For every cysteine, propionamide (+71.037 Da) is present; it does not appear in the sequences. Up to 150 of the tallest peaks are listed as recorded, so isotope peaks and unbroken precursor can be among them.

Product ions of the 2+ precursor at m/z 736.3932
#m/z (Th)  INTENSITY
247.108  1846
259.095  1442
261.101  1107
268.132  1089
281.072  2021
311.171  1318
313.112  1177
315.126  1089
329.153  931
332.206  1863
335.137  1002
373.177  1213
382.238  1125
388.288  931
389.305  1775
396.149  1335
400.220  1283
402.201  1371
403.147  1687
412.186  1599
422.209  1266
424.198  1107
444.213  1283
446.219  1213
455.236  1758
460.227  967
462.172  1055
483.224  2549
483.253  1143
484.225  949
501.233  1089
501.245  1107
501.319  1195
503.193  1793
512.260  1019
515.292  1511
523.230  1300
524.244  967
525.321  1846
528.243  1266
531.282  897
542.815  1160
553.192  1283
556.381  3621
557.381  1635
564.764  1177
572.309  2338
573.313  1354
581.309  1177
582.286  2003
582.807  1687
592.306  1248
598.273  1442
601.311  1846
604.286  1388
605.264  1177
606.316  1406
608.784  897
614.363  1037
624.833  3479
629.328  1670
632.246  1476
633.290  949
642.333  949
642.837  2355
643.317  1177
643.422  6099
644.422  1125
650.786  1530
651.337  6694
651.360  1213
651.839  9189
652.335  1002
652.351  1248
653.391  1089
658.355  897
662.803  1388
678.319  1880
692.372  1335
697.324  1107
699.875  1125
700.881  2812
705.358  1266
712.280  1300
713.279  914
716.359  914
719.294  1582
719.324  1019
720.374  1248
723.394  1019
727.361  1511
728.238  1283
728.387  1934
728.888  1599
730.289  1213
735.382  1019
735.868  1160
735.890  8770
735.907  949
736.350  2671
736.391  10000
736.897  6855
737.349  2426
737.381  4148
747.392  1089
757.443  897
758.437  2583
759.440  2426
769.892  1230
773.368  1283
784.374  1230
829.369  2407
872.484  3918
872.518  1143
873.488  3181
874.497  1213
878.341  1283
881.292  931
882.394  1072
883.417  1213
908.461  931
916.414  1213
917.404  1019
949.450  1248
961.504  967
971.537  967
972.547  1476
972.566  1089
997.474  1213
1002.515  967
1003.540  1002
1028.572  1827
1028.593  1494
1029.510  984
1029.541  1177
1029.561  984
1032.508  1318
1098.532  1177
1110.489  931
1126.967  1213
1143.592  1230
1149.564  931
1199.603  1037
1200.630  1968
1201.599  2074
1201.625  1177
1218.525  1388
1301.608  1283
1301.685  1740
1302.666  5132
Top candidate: AVTGDGVNDSPALKK
Conf.: confident
Mods: none
Elemental formula: C62H106N18O23
Precursor mass error: +2.7 ppm
Explained intensity: 37%
Backbone bonds with an ion: 11 of 14
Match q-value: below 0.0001
Precursor neutral mass: 1470.772 Da
Cleavage: one end was not made by the enzyme
Residues whose order the peaks leave open: P11-A12, L13-K15
Fragment matches: 311.171 is b4-18; 388.288 is y3; 444.213 is b5; 483.224 is b6-18; 484.225 is b6-18 M+1; 501.233 is b6; 556.381 is y5; 557.381 is y5 M+1; 572.309 is y11^2; 582.286 is b7-18; 592.306 is y12-17^2; 642.333 is y13-18^2; 642.837 is y13-17^2; 643.422 is y6; 644.422 is y6 M+1; 651.337 is y13^2; 651.839 is y13^2 M+1; 652.335 is y13^2 M+2; 692.372 is y14-17^2; 697.324 is b8-17; 700.881 is y14^2; 736.391 is parent^2; 736.897 is parent^2 M+1; 758.437 is y7; 759.440 is y7 M+1; 829.369 is b9; 872.484 is y8; 873.488 is y8 M+1; 874.497 is y8 M+2; 916.414 is b10; 971.537 is y9; 1028.572 is y10; 1143.592 is y11; 1200.630 is y12; 1201.625 is y12 M+1; 1301.685 is y13

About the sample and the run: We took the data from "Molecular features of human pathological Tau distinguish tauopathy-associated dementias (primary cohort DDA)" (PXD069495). Source organism: Homo sapiens. Pathological Tau was isolated from post-mortem brains of people with different tauopathies (Alzheimer disease, familial AD, chronic traumatic encephalopathy, corticobasal degeneration, Pick's disease, progressive supranuclear palsy, dementia with Lewy bodies) and healthy controls to map disease-specific post-translational modifications. This subset holds data-dependent acquisition runs of sarkosyl-insoluble Tau fractions from Alzheimer disease and chronic traumatic encephalopathy cases. Experimental condition: material: cerebral cortex; clinical group: Alzheimer disease; extract: sarkosyl-insoluble fraction. Peptides were generated by digestion with trypsin. Tandem mass spectra were obtained on timsTOF Pro.